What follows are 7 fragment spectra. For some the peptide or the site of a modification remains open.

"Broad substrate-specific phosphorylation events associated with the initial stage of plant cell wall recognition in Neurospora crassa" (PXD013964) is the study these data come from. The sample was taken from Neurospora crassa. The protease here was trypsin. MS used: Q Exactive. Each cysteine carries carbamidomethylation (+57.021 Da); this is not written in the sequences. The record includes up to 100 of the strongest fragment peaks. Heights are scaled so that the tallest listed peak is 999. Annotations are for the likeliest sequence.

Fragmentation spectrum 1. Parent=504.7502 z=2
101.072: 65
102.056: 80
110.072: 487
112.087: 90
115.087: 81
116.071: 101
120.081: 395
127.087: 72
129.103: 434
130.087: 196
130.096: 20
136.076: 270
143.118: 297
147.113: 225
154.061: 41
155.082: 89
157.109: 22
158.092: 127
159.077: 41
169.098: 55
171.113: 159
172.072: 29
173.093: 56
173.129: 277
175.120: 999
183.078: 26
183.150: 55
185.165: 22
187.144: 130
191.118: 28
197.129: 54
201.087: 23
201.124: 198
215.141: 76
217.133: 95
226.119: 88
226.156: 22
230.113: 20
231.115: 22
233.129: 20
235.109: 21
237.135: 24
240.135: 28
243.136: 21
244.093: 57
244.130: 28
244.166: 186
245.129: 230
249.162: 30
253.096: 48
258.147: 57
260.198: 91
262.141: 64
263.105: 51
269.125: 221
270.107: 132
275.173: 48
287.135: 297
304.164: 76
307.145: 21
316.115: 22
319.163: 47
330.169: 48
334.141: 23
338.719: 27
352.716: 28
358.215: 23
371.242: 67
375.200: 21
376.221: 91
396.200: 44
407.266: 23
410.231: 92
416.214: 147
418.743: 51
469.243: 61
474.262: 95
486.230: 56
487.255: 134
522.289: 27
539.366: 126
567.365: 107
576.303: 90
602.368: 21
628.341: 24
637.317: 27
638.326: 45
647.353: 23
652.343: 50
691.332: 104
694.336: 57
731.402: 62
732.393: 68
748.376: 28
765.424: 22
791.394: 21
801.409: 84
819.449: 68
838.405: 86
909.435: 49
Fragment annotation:
mz,ion
147.113,y1 +K
275.173,y2 +Q
376.221,y3 +T
576.303,y5 +AE
691.332,y6 +D
838.405,y7 +F
909.435,y8 +A
171.113,b2 +VA
129.103,y1-18
130.087,y1-17
258.147,y2-17
358.215,y3-18
487.255,y4-18
244.130,y4-18^2
486.230,b5-18
143.118,a2
316.115,int(DAE)
334.141,int(AFD)
101.072,imm. Q
102.056,imm. E
120.081,imm. F
First choice: VAFDAETQK
Confidence: 90%
Not ruled out: none in contention
Modified residues: none
Calculated monoisotopic mass: 1007.4924 Da
Bond coverage: 7 of 8
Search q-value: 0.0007
Taxon: Neurospora crassa

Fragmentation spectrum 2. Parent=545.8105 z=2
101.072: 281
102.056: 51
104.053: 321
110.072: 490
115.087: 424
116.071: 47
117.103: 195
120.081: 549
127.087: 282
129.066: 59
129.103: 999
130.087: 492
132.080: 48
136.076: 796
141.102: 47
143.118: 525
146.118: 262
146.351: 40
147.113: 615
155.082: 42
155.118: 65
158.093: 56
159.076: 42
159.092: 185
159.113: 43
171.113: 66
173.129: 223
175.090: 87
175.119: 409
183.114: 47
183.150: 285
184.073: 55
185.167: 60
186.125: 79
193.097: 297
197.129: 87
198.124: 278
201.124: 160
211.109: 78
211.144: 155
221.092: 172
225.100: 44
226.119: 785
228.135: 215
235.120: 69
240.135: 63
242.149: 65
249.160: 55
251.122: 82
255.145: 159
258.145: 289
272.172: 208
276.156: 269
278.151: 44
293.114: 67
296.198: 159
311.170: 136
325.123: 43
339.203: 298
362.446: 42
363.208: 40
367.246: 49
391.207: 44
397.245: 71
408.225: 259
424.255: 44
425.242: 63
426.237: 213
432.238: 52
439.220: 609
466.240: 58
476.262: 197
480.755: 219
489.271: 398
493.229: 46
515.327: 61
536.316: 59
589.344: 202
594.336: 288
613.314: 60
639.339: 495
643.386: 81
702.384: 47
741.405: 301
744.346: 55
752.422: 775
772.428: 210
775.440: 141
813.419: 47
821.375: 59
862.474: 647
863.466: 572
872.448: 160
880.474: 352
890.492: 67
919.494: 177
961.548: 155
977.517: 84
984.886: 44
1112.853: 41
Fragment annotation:
mz,ion
147.113,y1 +K
276.156,y2 +E
439.220,y3 +Y
639.339,y5 +SI
752.422,y6 +L
880.474,y7 +Q
977.517,y8 +P
489.271,y8^2
211.144,b2 +IP
339.203,b3 +Q
129.103,y1-18
130.087,y1-17
258.145,y2-18
311.170,y5-18^2
862.474,y7-18
480.755,y8-17^2
183.150,a2
426.237,int(PQLS)
493.229,int(SIYE)
702.384,int(PQLSIY)
101.072,imm. Q
102.056,imm. E
136.076,imm. Y
First choice: IPQLSIYEK
Confidence: 99%
Not ruled out: none in contention
Modified residues: none
Calculated monoisotopic mass: 1089.6070 Da
Bond coverage: 7 of 8
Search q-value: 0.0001
Taxon: Neurospora crassa

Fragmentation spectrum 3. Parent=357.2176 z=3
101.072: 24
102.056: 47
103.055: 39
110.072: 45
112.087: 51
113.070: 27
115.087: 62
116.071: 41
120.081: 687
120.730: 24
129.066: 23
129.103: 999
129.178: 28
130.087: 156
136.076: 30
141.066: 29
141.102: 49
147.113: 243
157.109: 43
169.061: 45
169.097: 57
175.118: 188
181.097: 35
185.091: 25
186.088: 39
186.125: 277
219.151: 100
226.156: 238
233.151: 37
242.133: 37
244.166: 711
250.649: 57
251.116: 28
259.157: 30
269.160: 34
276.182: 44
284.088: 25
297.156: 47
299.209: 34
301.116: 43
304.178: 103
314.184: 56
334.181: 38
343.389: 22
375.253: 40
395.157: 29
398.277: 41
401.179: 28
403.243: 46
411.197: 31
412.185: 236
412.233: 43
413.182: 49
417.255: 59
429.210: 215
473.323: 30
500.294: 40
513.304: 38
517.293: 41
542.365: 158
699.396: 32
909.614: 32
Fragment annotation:
mz,ion
147.113,y1 +K
244.166,y2 +P
542.365,y5 +GKI
186.125,b2 +KG
314.184,b3 +Q
429.210,b4 +D
129.103,y1-18
130.087,y1-17
226.156,y2-18
169.097,b2-17
297.156,b3-17
411.197,b4-18
412.185,b4-17
299.209,int(GKI)
301.116,int(GQD)
398.277,int(VGKI)
101.072,imm. Q
First choice: KGQDVGKIPK
Confidence: 99%
Not ruled out: none in contention
Modified residues: none
Calculated monoisotopic mass: 1068.6291 Da
Bond coverage: 6 of 9
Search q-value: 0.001
Taxon: Neurospora crassa

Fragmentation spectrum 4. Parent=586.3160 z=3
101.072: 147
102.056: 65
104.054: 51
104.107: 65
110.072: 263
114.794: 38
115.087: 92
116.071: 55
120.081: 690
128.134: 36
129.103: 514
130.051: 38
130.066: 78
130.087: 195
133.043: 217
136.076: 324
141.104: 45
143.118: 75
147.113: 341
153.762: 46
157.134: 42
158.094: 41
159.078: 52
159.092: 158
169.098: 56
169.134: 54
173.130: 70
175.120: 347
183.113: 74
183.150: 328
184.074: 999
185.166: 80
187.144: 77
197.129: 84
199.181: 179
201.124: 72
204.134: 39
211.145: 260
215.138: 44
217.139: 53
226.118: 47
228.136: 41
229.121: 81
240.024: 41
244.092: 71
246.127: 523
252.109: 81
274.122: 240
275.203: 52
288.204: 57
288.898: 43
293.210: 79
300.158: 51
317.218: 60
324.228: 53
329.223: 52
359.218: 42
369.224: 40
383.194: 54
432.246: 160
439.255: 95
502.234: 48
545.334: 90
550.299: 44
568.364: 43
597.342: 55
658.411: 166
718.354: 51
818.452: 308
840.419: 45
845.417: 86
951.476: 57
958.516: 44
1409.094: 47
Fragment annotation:
mz,ion
147.113,y1 +K
317.218,y3 +AV
432.246,y4 +D
545.334,y5 +L
658.411,y6 +I
818.452,y7 +C
274.122,b2 +CL
597.342,b5 +PIL
840.419,b8 +DGA
129.103,y1-18
130.087,y1-17
133.043,a1
246.127,a2
228.136,int(GAV)
244.092,int(DGA)
300.158,int(LDA)
324.228,int(LPI)
439.255,int(PILD)
502.234,int(CILD)
First choice: CLPILDGAVCILDAVK
Confidence: 99%
Not ruled out: none in contention
Modified residues: only the fixed ones
Calculated monoisotopic mass: 1755.9263 Da
Bond coverage: 9 of 15
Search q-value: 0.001
Taxon: Neurospora crassa

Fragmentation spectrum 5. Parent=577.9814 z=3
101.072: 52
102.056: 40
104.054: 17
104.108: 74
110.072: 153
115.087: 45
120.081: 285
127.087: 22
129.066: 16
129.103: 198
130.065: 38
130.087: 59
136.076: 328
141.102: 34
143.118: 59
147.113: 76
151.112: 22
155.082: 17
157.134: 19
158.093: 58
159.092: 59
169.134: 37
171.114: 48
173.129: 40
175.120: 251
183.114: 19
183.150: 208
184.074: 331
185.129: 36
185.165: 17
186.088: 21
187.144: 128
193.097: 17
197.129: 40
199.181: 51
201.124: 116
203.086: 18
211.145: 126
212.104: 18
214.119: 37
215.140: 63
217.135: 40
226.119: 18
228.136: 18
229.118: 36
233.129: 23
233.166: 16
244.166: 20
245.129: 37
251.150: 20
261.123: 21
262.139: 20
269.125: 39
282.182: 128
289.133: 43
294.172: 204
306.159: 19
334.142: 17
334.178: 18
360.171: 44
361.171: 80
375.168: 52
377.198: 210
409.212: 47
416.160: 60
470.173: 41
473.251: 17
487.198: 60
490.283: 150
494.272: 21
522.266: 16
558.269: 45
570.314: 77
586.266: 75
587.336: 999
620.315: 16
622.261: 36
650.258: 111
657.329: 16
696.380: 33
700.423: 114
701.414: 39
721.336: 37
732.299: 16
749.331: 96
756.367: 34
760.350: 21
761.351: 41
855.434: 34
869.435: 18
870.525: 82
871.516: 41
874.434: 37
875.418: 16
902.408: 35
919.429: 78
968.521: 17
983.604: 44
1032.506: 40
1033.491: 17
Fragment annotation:
mz,ion
175.120,y1 +R
306.159,y2 +M
377.198,y3 +A
490.283,y4 +L
587.336,y5 +P
294.172,y5^2
700.423,y6 +L
870.525,y8 +GL
983.604,y9 +L
261.123,b2 +YP
375.168,b3 +N
650.258,b6 +GM[+15.9949]A
749.331,b7 +V
919.429,b9 +LG
1032.506,b10 +L
158.093,y1-17
289.133,y2-17
360.171,y3-17
473.251,y4-17
570.314,y5-17
586.266,b6-64
732.299,b7-17
855.434,b9-64
902.408,b9-17
968.521,b10-64
233.129,a2
721.336,a7
143.118,int(AV-28)
157.134,int(LA-28)
171.114,int(AV)
183.150,int(LP-28)
185.129,int(LA)
203.086,int(AM)
211.145,int(LP)
212.104,int(PN)
269.125,int(PNG)
282.182,int(PLA)
416.160,int(PNGM[+15.9949])
487.198,int(PNGM[+15.9949]A)
104.054,imm. M
136.076,imm. Y
First choice: YPNGM[+15.9949]AVLGLLPLAMR
Confidence: 99%
Not ruled out: none in contention
Modified residues: oxidation on M5
Calculated monoisotopic mass: 1730.9212 Da
Bond coverage: 12 of 15
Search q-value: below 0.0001
Taxon: Neurospora crassa

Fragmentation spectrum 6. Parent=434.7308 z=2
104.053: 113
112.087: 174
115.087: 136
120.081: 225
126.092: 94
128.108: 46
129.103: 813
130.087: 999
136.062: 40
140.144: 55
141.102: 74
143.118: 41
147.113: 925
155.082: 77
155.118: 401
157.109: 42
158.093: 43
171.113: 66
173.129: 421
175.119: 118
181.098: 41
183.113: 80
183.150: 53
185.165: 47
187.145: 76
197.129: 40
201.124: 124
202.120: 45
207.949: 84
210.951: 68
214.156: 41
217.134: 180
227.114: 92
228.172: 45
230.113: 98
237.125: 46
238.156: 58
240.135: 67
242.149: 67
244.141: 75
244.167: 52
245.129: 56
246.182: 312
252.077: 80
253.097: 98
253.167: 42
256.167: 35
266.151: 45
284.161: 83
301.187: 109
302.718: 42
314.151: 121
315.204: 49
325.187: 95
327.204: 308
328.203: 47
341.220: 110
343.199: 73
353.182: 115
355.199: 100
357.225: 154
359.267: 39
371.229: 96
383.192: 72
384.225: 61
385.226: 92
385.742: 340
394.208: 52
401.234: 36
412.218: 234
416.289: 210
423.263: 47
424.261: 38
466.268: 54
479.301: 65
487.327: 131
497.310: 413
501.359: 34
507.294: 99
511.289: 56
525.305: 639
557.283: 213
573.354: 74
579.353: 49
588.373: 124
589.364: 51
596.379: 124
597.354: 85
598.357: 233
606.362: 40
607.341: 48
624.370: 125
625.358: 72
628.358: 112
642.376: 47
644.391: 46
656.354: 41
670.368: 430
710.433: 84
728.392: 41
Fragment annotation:
mz,ion
147.113,y1 +K
246.182,y2 +V
359.267,y3 +L
416.289,y4 +G
487.327,y5 +A
244.167,y5^2
588.373,y6 +T
129.103,y1-18
130.087,y1-17
228.172,y2-18
183.113,b2-98
284.161,b3-98
355.199,b4-98
412.218,b5-98
525.305,b6-98
624.370,b7-98
253.097,a2
385.742,p-98^2
230.113,int(TAG)
242.149,int(AGL)
341.220,int(AGLV)
343.199,int(LTAG)
First choice: S[+79.9663]LTAGLVK
Confidence: 98%
Not ruled out: none in contention
Modified residues: phosphorylation on S1
Calculated monoisotopic mass: 867.4467 Da
Bond coverage: 6 of 7
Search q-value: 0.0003
Taxon: Neurospora crassa

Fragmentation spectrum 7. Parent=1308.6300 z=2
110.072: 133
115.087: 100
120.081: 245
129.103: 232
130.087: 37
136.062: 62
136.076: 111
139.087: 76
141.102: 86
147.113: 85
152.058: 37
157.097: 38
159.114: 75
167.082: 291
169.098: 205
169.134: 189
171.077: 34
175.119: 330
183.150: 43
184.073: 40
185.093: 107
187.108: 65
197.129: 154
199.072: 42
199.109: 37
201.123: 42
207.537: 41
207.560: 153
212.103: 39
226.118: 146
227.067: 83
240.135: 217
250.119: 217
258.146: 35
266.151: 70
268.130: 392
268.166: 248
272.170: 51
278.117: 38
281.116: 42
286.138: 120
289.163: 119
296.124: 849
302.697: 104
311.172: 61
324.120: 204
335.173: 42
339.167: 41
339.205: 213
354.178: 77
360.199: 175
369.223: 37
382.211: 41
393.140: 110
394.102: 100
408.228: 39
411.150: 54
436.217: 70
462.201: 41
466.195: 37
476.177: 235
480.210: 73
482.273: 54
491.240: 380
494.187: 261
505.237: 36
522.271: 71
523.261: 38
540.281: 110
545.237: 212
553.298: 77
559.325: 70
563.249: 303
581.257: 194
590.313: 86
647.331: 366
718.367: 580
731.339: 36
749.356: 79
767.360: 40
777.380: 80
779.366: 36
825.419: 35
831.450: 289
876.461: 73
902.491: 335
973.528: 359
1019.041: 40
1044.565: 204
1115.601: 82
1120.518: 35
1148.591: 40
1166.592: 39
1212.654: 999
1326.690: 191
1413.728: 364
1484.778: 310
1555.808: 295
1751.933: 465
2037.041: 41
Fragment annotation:
mz,ion
175.119,y1 +R
289.163,y2 +N
360.199,y3 +A
491.240,y4 +M
590.313,y5 +V
647.331,y6 +G
718.367,y7 +A
831.450,y8 +I
902.491,y9 +A
973.528,y10 +A
1044.565,y11 +A
1115.601,y12 +A
1212.654,y13 +P
1326.690,y14 +N
1413.728,y15 +S
1484.778,y16 +A
1555.808,y17 +A
1751.933,y19 +PV
876.461,y19^2
2037.041,y22 +PST
1019.041,y22^2
187.108,b2 +SV
1166.592,y25-98^2
169.098,b2-18
266.151,b3-18
767.360,b8-98
159.114,a2
129.103,int(GV-28)
157.097,int(GV)
167.082,int(PS-18)
169.134,int(VP-28)
185.093,int(PS)
197.129,int(VP)
199.109,int(TP)
212.103,int(NP)
240.135,int(PAA)
268.130,int(PST-18)
268.166,int(PVA)
286.138,int(PST)
311.172,int(PAAA)
339.205,int(PVAA)
354.178,int(NPAA)
382.211,int(PAAAA)
394.102,int(PS[+79.9663]E)
540.281,int(PVAASN)
553.298,int(PSTPVA)
First choice: SVPS[+79.9663]EPSTPVAASNPAAAAIAGVMANR
Confidence: 60%
Not ruled out: S[+79.9663]VPSEPSTPVAASNPAAAAIAGVMANR (confidence 35%)
Positional isomers that this scan does not fully resolve.
Taxon: Neurospora crassa